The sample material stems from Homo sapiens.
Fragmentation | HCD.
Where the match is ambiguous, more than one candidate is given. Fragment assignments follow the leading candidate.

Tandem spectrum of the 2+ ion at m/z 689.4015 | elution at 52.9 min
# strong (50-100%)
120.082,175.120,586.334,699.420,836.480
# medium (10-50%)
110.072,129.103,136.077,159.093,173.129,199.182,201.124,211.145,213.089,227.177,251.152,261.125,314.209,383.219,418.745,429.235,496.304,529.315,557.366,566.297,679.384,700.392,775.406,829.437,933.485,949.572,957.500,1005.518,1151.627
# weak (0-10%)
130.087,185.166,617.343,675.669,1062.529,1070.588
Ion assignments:
ion	m/z
immonium H	110.072
int LS-CO	173.129
y1	175.120
a2	199.182
int LS	201.124
b2	227.177
int IH	251.152
b3	314.209
y8(2+)	418.745
b4	429.235
y5	529.315
y6	586.334
b6	679.384
y7	699.420
y8	836.480
y9	949.572
y11	1151.627
Ranked matches:
- LLSDIHLGPTVGR - almost certain
Mass error: +7.9 ppm | Share of listed intensity explained: 60% | Backbone bonds with an ion: 8 of 12 | Measured neutral mass: 1376.788 Da